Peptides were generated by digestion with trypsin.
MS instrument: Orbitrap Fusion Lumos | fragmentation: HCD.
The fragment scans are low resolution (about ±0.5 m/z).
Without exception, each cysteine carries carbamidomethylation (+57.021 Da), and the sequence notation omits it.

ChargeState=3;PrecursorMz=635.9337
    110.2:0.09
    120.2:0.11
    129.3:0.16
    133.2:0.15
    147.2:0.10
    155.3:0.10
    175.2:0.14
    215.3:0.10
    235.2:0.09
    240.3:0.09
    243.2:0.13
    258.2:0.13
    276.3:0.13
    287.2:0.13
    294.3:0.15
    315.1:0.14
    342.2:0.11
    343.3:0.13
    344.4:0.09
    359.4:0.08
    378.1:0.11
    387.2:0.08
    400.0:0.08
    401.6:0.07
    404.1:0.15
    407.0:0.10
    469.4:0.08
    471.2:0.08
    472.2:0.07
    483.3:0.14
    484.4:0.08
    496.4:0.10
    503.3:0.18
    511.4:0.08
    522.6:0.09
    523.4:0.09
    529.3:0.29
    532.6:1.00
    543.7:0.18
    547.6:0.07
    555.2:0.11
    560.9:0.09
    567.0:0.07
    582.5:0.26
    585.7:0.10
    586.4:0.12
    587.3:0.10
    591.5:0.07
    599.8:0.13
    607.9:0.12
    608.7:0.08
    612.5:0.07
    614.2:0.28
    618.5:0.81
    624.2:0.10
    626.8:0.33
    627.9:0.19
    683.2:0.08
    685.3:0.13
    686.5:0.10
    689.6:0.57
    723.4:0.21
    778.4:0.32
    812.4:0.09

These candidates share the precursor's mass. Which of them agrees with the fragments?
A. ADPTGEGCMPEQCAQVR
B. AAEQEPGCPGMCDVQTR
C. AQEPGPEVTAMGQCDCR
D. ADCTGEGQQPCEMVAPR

Option: B; peptide: AAEQEPGCPGMCDVQTR.

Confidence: secure
Marked peaks:
175.2,y(1)
258.2,y(2)-18
276.3,y(2)
400.0,b(4)
503.3,y(4)
511.4,b(5)-18
529.3,b(5)
532.6,y(9)^2
612.5,y(10)^2
618.5,y(5)
689.6,y(12)^2
778.4,y(6)